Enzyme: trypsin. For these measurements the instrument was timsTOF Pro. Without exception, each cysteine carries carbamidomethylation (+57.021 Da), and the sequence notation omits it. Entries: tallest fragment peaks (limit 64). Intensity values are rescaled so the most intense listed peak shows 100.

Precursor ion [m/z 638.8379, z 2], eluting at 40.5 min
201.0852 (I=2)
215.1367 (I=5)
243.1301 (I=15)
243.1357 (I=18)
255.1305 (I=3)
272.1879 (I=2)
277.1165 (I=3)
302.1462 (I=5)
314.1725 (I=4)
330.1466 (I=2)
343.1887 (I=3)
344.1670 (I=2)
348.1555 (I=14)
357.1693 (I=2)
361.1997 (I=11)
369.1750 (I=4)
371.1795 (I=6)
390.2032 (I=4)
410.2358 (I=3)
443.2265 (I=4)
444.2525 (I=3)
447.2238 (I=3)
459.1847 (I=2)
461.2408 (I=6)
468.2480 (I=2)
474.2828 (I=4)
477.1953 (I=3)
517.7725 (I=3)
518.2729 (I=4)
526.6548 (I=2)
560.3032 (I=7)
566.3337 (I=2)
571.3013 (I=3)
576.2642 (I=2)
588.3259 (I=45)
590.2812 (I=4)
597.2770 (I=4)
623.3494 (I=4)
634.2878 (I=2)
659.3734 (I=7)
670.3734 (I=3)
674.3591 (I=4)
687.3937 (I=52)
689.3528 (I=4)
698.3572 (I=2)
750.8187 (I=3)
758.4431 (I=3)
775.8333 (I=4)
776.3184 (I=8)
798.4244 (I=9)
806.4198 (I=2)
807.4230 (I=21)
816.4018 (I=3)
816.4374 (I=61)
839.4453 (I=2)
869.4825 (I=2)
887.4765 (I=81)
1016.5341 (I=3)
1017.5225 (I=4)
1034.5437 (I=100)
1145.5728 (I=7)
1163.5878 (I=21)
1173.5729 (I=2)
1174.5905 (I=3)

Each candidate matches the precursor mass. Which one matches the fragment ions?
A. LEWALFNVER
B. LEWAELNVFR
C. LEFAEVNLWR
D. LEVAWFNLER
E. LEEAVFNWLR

The answer is C.

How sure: 99%
Ion assignments:
- y2, 361.1997
- y3, 474.2828
- y4, 588.3259
- y5, 687.3937
- y6, 816.4374
- y7, 887.4765
- y8, 1034.5437
- y8++, 517.7725
- y9, 1163.5878
- b2, 243.1357
- b3, 390.2032
- b4, 461.2408
- b5, 590.2812
- b6, 689.3528
- y2-H2O, 343.1887
- y4-NH3, 571.3013
- y5-NH3, 670.3734
- y6-H2O, 798.4244
- y8-H2O, 1016.5341
- y8-NH3, 1017.5225
- y9-H2O, 1145.5728
- b4-H2O, 443.2265
- a2, 215.1367
- AE internal, 201.0852
- EF internal, 277.1165
- EFA-H2O internal, 330.1466
- EFA internal, 348.1555
- FAEV internal, 447.2238
- EFAE internal, 477.1953